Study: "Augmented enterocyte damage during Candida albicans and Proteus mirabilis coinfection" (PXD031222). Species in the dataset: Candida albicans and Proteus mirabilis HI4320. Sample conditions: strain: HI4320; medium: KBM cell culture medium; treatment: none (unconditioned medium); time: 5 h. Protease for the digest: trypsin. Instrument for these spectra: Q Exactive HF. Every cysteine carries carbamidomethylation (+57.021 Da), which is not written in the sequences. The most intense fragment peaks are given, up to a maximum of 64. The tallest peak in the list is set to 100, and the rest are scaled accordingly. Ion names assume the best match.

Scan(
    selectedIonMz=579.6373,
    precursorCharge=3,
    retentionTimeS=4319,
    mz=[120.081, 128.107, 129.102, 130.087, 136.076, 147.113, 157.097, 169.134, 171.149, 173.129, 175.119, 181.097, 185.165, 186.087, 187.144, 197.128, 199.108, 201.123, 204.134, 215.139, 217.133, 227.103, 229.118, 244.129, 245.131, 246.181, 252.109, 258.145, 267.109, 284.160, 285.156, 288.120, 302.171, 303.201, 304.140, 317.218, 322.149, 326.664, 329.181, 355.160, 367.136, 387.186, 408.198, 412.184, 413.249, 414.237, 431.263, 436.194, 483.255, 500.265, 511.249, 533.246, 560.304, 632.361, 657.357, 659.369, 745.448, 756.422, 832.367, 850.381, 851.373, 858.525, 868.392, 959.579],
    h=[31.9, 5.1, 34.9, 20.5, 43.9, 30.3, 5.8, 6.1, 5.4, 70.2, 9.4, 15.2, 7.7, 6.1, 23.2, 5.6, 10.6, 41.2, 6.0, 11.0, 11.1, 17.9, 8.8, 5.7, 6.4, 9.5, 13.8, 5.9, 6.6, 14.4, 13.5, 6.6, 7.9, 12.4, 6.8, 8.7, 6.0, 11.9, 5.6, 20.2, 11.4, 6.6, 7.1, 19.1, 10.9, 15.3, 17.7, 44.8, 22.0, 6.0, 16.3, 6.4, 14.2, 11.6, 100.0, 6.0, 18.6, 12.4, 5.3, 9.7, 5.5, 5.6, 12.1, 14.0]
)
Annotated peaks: 657.357 -> y6 | 436.194 -> b4 | 129.102 -> y1-H2O | 120.081 -> immonium F | 147.113 -> y1 | 130.087 -> y1-NH3 | 355.160 -> int. PEQ | 412.184 -> int. PEQG | 431.263 -> y4 | 511.249 -> int. PEQGV | 414.237 -> y4-NH3 | 284.160 -> int. TSL-H2O | 560.304 -> y5 | 285.156 -> int. QGV | 756.422 -> y7 | 303.201 -> y3 | 868.392 -> b8 | 413.249 -> y4-H2O | 850.381 -> b8-H2O | 246.181 -> y2 | 302.171 -> int. TSL | 408.198 -> a4 | 304.140 -> b3-H2O | 533.246 -> b5 | 322.149 -> b3 | 157.097 -> a2 | 329.181 -> y6++ | 851.373 -> b8-NH3
Assignment: PSHNPFTSLVPEQGVK (0.99)
Mods: none
Precursor error: +0.4 ppm
Explained intensity: 52%
Bond coverage: 11 of 15
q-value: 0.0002
Protein match: Ribosomal protein uS12 methylthiotransferase RimO (rimO, B4F137)
Taxon: Proteus mirabilis
Order taken from the database: P1-H3, F6-S8